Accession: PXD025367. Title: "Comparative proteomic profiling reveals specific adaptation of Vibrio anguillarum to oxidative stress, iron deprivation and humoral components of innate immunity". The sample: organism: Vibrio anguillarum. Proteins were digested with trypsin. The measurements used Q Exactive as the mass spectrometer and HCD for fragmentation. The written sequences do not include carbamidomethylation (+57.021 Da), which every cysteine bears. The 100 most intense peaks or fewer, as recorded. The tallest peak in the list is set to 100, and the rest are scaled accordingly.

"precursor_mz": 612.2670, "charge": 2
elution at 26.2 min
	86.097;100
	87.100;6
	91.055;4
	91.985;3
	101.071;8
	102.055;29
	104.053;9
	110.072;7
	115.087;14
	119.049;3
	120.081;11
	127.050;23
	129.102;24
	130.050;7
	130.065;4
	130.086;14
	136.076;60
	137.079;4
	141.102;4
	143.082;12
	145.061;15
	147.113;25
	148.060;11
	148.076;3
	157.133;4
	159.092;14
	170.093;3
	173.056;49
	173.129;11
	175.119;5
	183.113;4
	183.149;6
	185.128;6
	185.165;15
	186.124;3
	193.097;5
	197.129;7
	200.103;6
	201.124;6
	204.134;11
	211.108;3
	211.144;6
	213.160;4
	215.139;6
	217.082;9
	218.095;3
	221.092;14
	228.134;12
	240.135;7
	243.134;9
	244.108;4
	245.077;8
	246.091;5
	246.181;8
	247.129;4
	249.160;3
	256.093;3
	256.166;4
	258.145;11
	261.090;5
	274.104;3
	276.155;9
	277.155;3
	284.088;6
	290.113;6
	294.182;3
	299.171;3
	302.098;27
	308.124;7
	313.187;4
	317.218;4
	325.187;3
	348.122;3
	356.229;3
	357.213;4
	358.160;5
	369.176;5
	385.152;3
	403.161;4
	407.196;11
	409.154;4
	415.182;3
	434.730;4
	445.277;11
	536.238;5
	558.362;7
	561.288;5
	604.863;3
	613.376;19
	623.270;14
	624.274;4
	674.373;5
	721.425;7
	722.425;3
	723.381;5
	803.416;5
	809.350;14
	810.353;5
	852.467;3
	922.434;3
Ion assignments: 147.113 = y1, 276.155 = y2, 407.196 = y3, 536.238 = y4, 623.270 = y5, 809.350 = y6, 922.434 = y7, 173.056 = b2, 302.098 = b3, 415.182 = b4, 129.102 = y1-H2O, 130.086 = y1-NH3, 258.145 = y2-H2O, 284.088 = b3-H2O, 145.061 = a2, 274.104 = a3, 348.122 = SEM internal, 358.160 = DEL internal, 385.152 = WSE-H2O internal, 403.161 = WSE internal, 86.097 = immonium L/I, 102.055 = immonium E, 104.053 = immonium M, 159.092 = immonium W, 87.100 = immonium L/I isotope, 624.274 = y5 isotope, 810.353 = y6 isotope
Best match: GDELWSEMEK
Conf.: confident, 99%
Modifications: none
Elemental formula: C52H78N12O20S
Precursor mass error: +1.5 ppm
Explained intensity: 45%
Bonds covered: 8 of 9
Neutral mass: 1222.519 Da
Residues the ladder does not order: G1-D2
Probably co-isolated: AALNMYIAQVK (2+), giving 143.082 = b2, 246.181 = y2, 256.166 = b3, 445.277 = y4, 558.362 = y5, 721.425 = y6, 852.467 = y7